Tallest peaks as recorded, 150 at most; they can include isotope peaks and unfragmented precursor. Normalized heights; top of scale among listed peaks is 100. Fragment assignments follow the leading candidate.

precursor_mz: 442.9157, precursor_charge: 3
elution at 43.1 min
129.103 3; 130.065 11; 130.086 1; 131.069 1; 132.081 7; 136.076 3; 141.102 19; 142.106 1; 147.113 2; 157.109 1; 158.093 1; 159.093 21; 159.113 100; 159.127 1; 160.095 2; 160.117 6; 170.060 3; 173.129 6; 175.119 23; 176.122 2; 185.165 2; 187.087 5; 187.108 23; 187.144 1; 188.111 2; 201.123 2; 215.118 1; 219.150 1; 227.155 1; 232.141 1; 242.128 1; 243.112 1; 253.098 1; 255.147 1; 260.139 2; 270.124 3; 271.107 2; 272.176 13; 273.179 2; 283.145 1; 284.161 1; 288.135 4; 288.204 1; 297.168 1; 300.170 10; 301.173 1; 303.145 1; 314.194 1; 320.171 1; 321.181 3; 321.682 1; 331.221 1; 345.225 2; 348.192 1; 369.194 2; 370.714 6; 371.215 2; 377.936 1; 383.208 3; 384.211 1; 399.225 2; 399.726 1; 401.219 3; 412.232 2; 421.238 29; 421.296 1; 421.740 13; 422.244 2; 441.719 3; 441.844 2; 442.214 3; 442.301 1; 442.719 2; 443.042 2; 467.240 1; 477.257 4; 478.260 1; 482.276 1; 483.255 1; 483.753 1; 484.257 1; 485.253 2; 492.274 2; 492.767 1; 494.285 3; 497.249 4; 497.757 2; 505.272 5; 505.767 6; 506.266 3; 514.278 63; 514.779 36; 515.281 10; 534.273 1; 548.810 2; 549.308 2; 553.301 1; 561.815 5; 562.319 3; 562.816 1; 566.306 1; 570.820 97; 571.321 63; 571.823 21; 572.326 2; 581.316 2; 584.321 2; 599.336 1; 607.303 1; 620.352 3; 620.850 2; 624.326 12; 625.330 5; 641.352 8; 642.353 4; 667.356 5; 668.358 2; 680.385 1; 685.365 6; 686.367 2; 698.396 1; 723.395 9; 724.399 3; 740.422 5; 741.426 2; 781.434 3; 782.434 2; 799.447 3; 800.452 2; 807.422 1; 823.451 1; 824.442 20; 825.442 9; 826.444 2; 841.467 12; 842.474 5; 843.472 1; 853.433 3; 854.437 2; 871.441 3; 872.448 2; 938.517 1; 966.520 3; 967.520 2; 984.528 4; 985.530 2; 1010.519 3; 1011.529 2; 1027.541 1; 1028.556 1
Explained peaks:
136.08  imm. Y
157.11  y1-H2O+
158.09  y1-NH3+
159.09  imm. W
159.11  a2+
160.10  imm. W isotope
160.12  a2+ isotope
173.13  internal-TV-CO
175.12  y1+
176.12  y1+ isotope
187.11  b2+
188.11  b2+ isotope
201.12  internal-TV
260.14  internal-WT-CO
270.12  internal-WT-H2O
272.18  internal-LW-CO
273.18  internal-LW-CO isotope
288.14  internal-WT
300.17  internal-LW
301.17  internal-LW isotope
314.19  y2-NH3+
320.17  internal-YR
321.18  y4++
321.68  y4++ isotope
331.22  y2+
348.19  internal-TVF
370.71  y5++
371.22  y5++ isotope
383.21  internal-LWT-H2O
384.21  internal-LWT-H2O isotope
401.22  internal-LWT
412.23  y6-H2O++
421.24  y6++
421.74  y6++ isotope
422.24  y6++ 2nd isotope
467.24  internal-FYR
477.26  y3-NH3+
478.26  y3-NH3+ isotope
494.29  y3+
505.27  y7-H2O++
505.77  y7-NH3++
506.27  y7-NH3++ isotope
514.28  y7++
514.78  y7++ isotope
515.28  y7++ 2nd isotope
534.27  internal-WTVF
561.82  y8-H2O++
562.32  y8-H2O++ isotope
562.82  y8-H2O++ 2nd isotope
566.31  internal-VFYR
570.82  y8++
571.32  y8++ isotope
571.82  y8++ 2nd isotope
572.33  y8++ 3rd isotope
620.35  y9++
620.85  y9++ isotope
624.33  y4-NH3+
625.33  y4-NH3+ isotope
641.35  y4+
642.35  y4+ isotope
723.40  y5-NH3+
724.40  y5-NH3+ isotope
740.42  y5+
741.43  y5+ isotope
823.45  y6-H2O+
824.44  y6-NH3+
825.44  y6-NH3+ isotope
826.44  y6-NH3+ 2nd isotope
841.47  y6+
842.47  y6+ isotope
843.47  y6+ 2nd isotope
1010.52  y7-NH3+
1011.53  y7-NH3+ isotope
1027.54  y7+
Peptide: SVLWTVFYRR, high, 99%
Molecular formula: C64H95N17O14; Theoretical neutral mass: 1325.7244 Da; Matched intensity: 81%; Protein: Carbonic anhydrase 14 (CA14, Q9ULX7); Observed mass: 1325.725 Da

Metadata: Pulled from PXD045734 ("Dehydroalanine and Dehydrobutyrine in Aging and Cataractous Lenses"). Sample source (organism): Homo sapiens. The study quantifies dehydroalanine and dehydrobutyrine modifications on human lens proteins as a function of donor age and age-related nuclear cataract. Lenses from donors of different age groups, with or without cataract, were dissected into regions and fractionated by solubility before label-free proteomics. Experimental condition: material: lens fiber cells; extract: urea-insoluble fraction. The digest was prepared with trypsin. Which instrument and fragmentation? Q Exactive and HCD.